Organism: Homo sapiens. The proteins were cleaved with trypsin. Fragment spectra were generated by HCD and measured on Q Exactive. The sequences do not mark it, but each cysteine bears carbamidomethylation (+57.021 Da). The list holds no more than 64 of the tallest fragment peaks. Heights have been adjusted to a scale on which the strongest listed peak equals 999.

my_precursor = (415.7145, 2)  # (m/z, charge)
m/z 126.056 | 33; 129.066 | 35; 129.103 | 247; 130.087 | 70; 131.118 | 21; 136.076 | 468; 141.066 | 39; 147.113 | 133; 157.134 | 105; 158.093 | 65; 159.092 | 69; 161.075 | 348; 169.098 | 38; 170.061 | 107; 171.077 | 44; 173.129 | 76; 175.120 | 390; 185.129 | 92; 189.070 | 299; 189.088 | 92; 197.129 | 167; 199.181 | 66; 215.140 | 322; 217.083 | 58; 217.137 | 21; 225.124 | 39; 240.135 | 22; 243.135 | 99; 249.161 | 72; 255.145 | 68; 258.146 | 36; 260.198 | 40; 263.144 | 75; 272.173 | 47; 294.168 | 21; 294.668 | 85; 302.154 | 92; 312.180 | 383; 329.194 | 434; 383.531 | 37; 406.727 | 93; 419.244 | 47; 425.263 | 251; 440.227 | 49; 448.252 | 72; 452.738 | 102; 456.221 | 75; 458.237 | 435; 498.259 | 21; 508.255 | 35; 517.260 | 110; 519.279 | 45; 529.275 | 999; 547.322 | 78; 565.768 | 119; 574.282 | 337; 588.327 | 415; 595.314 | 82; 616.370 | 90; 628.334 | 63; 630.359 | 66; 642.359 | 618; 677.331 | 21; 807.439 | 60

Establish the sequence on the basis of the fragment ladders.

Precursor at m/z 415.7145 and 2+, hence neutral mass 829.414 Da.

y ladder as read from the C-terminus, with water plus a proton (19.018) as the base:
y1 175.120: +156.102 = R
y2 272.173: +97.053 = P
y3 329.194: +57.021 = G
y4 458.237: +129.043 = E
y5 529.275: +71.038 = A
y6 642.359: +113.084 = L/I
From the last y ion up to MH+: 188.06 = maybe G + M, or S + T; order not shown

b ladder (N-terminus first), start = proton (1.007):
b2 189.070: +188.063 = maybe G + M, or S + T; order not shown
b3 302.154: +113.084 = L/I

What the steps support is <gap 188.063>LAEGPR; they leave the rest open. L = Leu or Ile.

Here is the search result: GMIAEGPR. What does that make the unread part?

Gap 188.063 -> GM (188.062)
The peptide's calculated mass is 829.412 Da.

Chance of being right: 0.99
Fragment ions: 157.134 (internal-IA-CO); 158.093 (y1-NH3); 161.075 (a2); 175.120 (y1); 185.129 (internal-IA); 189.070 (b2); 255.145 (y2-NH3); 272.173 (y2); 302.154 (b3); 329.194 (y3); 440.227 (y4-H2O); 458.237 (y4); 529.275 (y5); 642.359 (y6)